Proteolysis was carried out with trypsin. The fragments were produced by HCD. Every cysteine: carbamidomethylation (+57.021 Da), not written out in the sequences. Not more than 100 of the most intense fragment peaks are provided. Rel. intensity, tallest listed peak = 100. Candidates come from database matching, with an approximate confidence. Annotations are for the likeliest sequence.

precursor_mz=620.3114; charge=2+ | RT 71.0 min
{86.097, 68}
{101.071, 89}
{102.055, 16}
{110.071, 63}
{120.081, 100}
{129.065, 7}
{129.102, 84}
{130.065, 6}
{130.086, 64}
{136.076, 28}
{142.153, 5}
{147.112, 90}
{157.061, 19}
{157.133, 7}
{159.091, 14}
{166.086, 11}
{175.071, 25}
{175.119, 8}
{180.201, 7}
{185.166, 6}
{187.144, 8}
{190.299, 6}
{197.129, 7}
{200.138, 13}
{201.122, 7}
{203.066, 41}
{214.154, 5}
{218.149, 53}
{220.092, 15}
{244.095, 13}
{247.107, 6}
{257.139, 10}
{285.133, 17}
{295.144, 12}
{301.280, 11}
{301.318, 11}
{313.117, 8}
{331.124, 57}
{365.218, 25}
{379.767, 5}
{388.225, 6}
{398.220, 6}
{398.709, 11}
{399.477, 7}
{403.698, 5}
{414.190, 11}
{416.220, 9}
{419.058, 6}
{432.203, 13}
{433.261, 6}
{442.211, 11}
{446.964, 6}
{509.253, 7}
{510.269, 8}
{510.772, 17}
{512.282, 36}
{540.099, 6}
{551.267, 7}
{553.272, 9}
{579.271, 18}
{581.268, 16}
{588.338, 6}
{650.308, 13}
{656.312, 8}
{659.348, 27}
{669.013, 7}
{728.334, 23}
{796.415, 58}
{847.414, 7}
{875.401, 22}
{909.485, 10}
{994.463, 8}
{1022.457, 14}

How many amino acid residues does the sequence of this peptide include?
Number of residues: 10.

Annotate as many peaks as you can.
m/z 147.112: y1 +K
m/z 218.149: y2 +A
m/z 365.218: y3 +F
m/z 512.282: y4 +F
m/z 659.348: y5 +F
m/z 796.415: y6 +H
m/z 398.709: y6^2
m/z 203.066: b2 +SD
m/z 331.124: b3 +Q
m/z 581.268: b5 +IH
m/z 728.334: b6 +F
m/z 875.401: b7 +F
m/z 129.102: y1-H2O
m/z 130.086: y1-NH3
m/z 200.138: y2-H2O
m/z 201.122: y2-NH3
m/z 510.772: y8-NH3^2
m/z 313.117: b3-H2O
m/z 175.071: a2
m/z 553.272: a5
m/z 257.139: internal HF-CO
m/z 285.133: internal HF
m/z 295.144: internal FF
m/z 398.220: internal IHF
m/z 432.203: internal HFF
m/z 442.211: internal FFF
m/z 579.271: internal HFFF
m/z 86.097: imm(L/I)
m/z 101.071: imm(Q)
m/z 110.071: imm(H)
m/z 120.081: imm(F)

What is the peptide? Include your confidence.
#1 SDQIHFFFAK (high)

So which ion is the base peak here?
m/z: 120.081 | Ion: imm(F) | Description: the immonium ion of phenylalanine

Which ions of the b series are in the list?
b2, b3, b5, b6 and b7.